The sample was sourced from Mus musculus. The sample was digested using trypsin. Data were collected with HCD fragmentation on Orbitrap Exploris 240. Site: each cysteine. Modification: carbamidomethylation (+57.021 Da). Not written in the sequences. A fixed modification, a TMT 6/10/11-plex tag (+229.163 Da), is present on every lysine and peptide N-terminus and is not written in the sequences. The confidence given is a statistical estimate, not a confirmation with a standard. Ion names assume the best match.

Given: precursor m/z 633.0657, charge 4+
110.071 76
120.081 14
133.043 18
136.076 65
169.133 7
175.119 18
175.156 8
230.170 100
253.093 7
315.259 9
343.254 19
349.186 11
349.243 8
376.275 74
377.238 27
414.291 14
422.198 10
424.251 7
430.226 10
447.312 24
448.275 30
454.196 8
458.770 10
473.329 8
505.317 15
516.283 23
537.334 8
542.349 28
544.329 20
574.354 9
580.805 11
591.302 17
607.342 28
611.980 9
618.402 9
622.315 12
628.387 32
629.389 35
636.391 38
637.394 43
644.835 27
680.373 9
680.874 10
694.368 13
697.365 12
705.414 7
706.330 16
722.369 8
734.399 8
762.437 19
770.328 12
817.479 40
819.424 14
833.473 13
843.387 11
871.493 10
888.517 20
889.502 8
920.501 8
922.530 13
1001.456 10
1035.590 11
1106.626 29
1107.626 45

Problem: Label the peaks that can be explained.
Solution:
ion	m/z
y1 +K	376.275
y2 +A	447.312
y3 +C	607.342
y4 +D	722.369
y5 +P	819.424
b5^2+	458.770
b6^2+ +N[Deamidated]	516.283
b7^2+ +E	580.805
b8^2+ +Q	644.835
b8^3+	430.226
b9^2+ +V	694.368
immonium H	110.071
immonium F	120.081
immonium C(cam)	133.043
immonium Y	136.076
whole tag	230.170

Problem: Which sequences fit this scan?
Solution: RFVFHN[Deamidated]EQVYCPDCAK, 98%